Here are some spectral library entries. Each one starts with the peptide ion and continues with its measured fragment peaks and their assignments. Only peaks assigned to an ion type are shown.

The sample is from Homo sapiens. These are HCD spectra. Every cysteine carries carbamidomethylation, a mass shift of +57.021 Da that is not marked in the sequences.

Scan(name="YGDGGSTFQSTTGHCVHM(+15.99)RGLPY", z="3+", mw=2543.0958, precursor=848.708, msms={136.077: (100, "imm. Y"), 193.099: (11, "a2"), 221.094: (14, "b2"), 336.124: (9, "b3"), 671.809: (26, "y11++"), 772.854: (12, "y13++"), 816.367: (29, "y14++"), 816.871: (36, "y14++ iso1"), 842.711: (10, "parent-H2O+++"), 880.404: (31, "y15++"), 953.934: (40, "y16++"), 1004.456: (40, "y17++"), 1047.976: (35, "y18++"), 1076.492: (31, "y19++"), 1104.989: (42, "y20++"), 1162.516: (49, "y21++"), 1191.011: (47, "y22++")})
Conf.: fairly confident, 90%

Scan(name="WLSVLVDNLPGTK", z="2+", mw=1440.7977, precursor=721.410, msms={129.103: (3, "y1-H2O"), 147.113: (2, "y1"), 159.092: (28, "imm. W"), 159.113: (3, "int(SV-CO)"), 173.129: (5, "int(LS-CO)"), 187.108: (4, "int(SV)"), 201.124: (4, "int(LS)"), 213.160: (2, "int(VL)"), 248.160: (2, "y2"), 256.129: (5, "int(PGT)"), 272.177: (89, "a2"), 300.169: (34, "b2"), 369.194: (20, "b3-H2O"), 384.225: (9, "y4-H2O"), 387.204: (20, "b3"), 402.236: (100, "y4"), 468.261: (10, "b4-H2O"), 486.268: (3, "b4"), 515.319: (8, "y5"), 581.346: (3, "b5-H2O"), 629.362: (16, "y6"), 712.900: (4, "parent-NH3++"), 744.394: (28, "y7"), 843.458: (46, "y8"), 956.546: (50, "y9"), 1142.647: (77, "y11"), 1255.727: (4, "y12"), 1256.728: (5, "y12 iso1")})
Conf.: confident, 99%

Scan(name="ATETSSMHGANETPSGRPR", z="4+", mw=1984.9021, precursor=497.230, msms={101.071: (8, "int(GA-CO)"), 102.055: (40, "imm. E"), 104.053: (14, "imm. M"), 110.071: (89, "imm. H"), 112.087: (13, "imm. R-NH3"), 129.066: (7, "int(GA)"), 145.097: (68, "a2"), 155.081: (34, "b2-H2O"), 171.075: (9, "int(TS-H2O)"), 173.092: (51, "b2"), 175.119: (57, "y1"), 185.091: (30, "int(PS)"), 189.087: (9, "int(TS)"), 203.102: (40, "int(TE-CO)"), 213.086: (25, "int(TE-H2O)"), 231.097: (15, "int(TE)"), 272.172: (23, "y2"), 335.194: (20, "y6++"), 385.716: (40, "y7++"), 426.883: (47, "y12+++"), 507.257: (8, "y9++"), 528.583: (37, "y15+++"), 562.266: (61, "y16+++"), 571.289: (100, "y11++"), 639.818: (65, "y12++"), 652.349: (13, "y6-NH3"), 669.377: (9, "y6"), 705.339: (11, "y13++"), 748.849: (12, "y14++"), 792.364: (39, "y15++"), 842.879: (8, "y16++")})
Conf.: fairly confident, 90%

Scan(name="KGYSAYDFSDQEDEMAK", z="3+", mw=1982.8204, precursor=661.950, msms={120.081: (100, "imm. F"), 129.103: (24, "y1-H2O"), 130.087: (14, "y1-NH3"), 131.082: (3, "int(SA-CO)"), 136.076: (64, "imm. Y"), 147.114: (21, "y1"), 159.077: (3, "int(SA)"), 175.073: (3, "int(SD-CO)"), 185.056: (2, "int(SD-H2O)"), 193.097: (24, "int(GY-CO)"), 200.140: (13, "y2-H2O"), 201.125: (3, "y2-NH3"), 203.068: (4, "int(SD)"), 207.114: (6, "int(AY-CO)"), 218.151: (23, "y2"), 221.093: (6, "int(GY)"), 235.108: (17, "int(AY)"), 244.094: (10, "int(DQ)"), 245.078: (13, "int(ED)"), 263.103: (5, "int(DF)"), 279.098: (16, "int(YD)"), 290.115: (6, "int(GYS-H2O)"), 308.127: (3, "int(GYS)"), 331.180: (3, "b3-H2O"), 349.190: (31, "b3"), 350.135: (6, "int(AYD)"), 376.117: (4, "int(DEM)"), 416.680: (6, "y7-H2O++"), 418.206: (4, "b4-H2O"), 436.222: (4, "b4"), 447.153: (4, "int(DEMA)"), 460.228: (8, "y4-H2O"), 474.685: (4, "y8-NH3++"), 478.234: (13, "y4"), 489.249: (10, "b5-H2O"), 507.257: (29, "b5"), 593.262: (34, "y5"), 642.327: (3, "a6"), 652.315: (4, "b6-H2O"), 670.320: (17, "b6"), 704.290: (13, "y6-H2O"), 705.278: (5, "y6-NH3"), 722.311: (37, "y6"), 767.343: (5, "b7-H2O"), 785.348: (92, "b7"), 832.359: (6, "y7-H2O"), 833.344: (31, "y7-NH3"), 850.365: (16, "y7"), 932.418: (23, "b8"), 965.398: (17, "y8"), 1001.438: (4, "b9-H2O"), 1052.429: (15, "y9")})
Conf.: confident, 99%

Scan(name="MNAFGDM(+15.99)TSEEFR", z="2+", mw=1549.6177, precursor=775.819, msms={120.082: (26, "imm. F"), 158.094: (10, "y1-NH3"), 175.121: (15, "y1"), 186.089: (10, "int(NA)"), 191.120: (12, "int(AF-CO)"), 218.098: (4, "a2"), 219.115: (5, "int(AF)"), 229.066: (11, "b2-NH3"), 246.093: (100, "b2"), 300.103: (5, "b3-NH3"), 317.130: (86, "b3"), 322.191: (19, "y2"), 333.158: (4, "int(NAF)"), 451.235: (13, "y3"), 580.281: (9, "y4"), 667.309: (22, "y5"), 750.350: (3, "y6-H2O"), 768.356: (26, "y6"), 851.399: (15, "y7-CH4SO"), 915.398: (16, "y7"), 966.428: (10, "y8-CH4SO"), 1023.442: (45, "y9-CH4SO"), 1030.420: (9, "y8"), 1069.448: (3, "y9-H2O"), 1087.441: (77, "y9"), 1170.514: (23, "y10-CH4SO"), 1234.517: (30, "y10"), 1241.553: (19, "y11-CH4SO"), 1305.550: (13, "y11")})
Conf.: confident, 99%

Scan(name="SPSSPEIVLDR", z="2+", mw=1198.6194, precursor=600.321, msms={157.098: (21, "a2"), 158.092: (2, "y1-NH3"), 167.082: (2, "b2-H2O"), 175.071: (1, "int(SS)"), 175.120: (16, "y1"), 185.093: (27, "b2"), 199.109: (3, "int(PE-CO)"), 209.092: (2, "int(PE-H2O)"), 227.103: (6, "int(PE)"), 254.114: (17, "b3-H2O"), 272.125: (11, "b3"), 331.164: (2, "a4"), 340.188: (3, "int(PEI)"), 341.147: (18, "b4-H2O"), 359.158: (8, "b4"), 386.206: (2, "y3-NH3"), 403.232: (6, "y3"), 412.239: (2, "y7-H2O++"), 421.244: (25, "y7++"), 439.256: (2, "int(PEIV)"), 455.757: (6, "y8-H2O++"), 499.270: (3, "y9-H2O++"), 502.299: (10, "y4"), 556.803: (10, "y10++"), 615.384: (16, "y5"), 744.424: (11, "y6"), 841.480: (100, "y7"), 928.511: (24, "y8"), 1015.541: (38, "y9")})
Conf.: confident, 99%